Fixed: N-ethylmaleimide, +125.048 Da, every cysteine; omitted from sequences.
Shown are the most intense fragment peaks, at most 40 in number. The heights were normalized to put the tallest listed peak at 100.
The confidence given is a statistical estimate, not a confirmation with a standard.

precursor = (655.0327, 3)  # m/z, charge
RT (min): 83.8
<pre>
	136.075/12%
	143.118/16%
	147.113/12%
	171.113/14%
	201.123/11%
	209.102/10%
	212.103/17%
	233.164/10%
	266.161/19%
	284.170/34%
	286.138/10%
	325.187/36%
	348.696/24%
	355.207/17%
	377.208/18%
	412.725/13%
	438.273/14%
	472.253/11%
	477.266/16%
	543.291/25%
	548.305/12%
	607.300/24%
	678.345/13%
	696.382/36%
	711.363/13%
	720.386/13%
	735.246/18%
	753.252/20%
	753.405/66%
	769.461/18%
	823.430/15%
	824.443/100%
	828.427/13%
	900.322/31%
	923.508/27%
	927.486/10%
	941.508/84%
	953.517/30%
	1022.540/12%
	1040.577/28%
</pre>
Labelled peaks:
- 143.118: internal-IG-CO
- 147.113: y1
- 171.113: internal-IG
- 209.102: internal-AH
- 212.103: internal-PN
- 266.161: y2-H2O
- 284.170: y2
- 286.138: internal-IGD
- 325.187: b3
- 348.696: y6++
- 355.207: y3
- 377.208: y7++
- 412.725: y8++
- 438.273: b4
- 472.253: internal-PNIF
- 543.291: internal-PNIFA
- 696.382: y6
- 753.405: y7
- 769.461: b7
- 824.443: y8
- 923.508: y9
- 941.508: b9
- 1040.577: b10
Putative peptide: IPNIFAIGDVVAGPMLAHK [confident, 99%]
PTMs: none
Theoretical neutral mass: 1962.0761 Da
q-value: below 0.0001
Protein's organism: Rattus norvegicus
Stretches of unproven order: I1-N3, F5-I7, G8-D9, P14-L16

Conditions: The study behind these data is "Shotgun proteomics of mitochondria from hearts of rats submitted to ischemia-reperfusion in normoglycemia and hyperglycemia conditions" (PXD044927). This sample is of Rattus norvegicus origin. The sample: material: cardiac mitochondria; treatment: ex vivo ischemia-reperfusion; medium: hyperglycemic Krebs-Henseleit buffer. The proteins underwent trypsin digestion. Analysis was carried out on Q Exactive HF.